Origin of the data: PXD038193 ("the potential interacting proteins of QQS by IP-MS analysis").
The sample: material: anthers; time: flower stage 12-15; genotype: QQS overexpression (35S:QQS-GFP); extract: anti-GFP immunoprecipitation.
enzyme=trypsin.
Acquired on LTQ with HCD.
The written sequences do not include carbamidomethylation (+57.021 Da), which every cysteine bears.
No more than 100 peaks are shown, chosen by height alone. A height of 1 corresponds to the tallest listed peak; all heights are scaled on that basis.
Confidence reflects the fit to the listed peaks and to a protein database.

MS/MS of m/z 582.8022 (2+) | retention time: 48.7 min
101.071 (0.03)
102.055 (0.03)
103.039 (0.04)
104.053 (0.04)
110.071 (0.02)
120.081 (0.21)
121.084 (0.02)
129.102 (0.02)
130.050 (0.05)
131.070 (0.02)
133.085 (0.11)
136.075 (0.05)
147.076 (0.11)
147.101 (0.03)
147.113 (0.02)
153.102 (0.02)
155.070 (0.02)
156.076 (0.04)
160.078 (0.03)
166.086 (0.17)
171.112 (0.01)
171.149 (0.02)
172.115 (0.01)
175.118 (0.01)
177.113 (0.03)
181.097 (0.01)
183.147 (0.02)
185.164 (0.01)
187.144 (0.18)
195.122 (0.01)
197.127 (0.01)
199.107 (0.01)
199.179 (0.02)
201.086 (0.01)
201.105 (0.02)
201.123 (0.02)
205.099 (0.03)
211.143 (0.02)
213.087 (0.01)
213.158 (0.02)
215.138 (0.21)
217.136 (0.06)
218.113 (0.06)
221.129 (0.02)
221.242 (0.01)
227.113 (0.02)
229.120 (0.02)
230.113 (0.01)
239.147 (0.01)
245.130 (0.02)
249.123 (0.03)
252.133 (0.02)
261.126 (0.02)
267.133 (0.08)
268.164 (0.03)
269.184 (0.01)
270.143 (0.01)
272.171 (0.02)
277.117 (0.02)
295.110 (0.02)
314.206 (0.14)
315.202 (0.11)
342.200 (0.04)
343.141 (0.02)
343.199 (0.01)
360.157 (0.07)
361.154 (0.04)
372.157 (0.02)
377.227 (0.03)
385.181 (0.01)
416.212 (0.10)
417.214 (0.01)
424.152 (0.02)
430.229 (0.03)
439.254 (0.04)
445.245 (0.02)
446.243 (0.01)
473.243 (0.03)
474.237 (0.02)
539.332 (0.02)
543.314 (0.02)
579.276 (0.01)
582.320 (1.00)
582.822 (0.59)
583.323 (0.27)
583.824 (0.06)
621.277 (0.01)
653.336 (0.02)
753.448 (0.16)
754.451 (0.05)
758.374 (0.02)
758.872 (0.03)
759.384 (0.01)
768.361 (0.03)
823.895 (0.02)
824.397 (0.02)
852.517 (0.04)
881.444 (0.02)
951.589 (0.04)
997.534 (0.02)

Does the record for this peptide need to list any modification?
No, there is none to report.

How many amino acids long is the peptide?
It has 10 residues.

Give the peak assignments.
147.08 is y1 +Q; 218.11 is y2 +A; 416.21 is y4 +PT; 579.28 is y5 +Y; 245.13 is b2 +MI; 360.16 is b3 +D; 473.24 is b4 +I; 130.05 is y1-NH3; 201.09 is y2-NH3; 217.14 is a2; 445.25 is a4; 101.07 is imm Q; 104.05 is imm M; 136.08 is imm Y; 417.21 is y4 13C

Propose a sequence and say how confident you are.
{"MIDILYPTAQ": 0.99}

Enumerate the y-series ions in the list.
y1, y2, y4 and y5.

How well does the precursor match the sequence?
The m/z calculates to 582.8021, so the error is +0.2 ppm.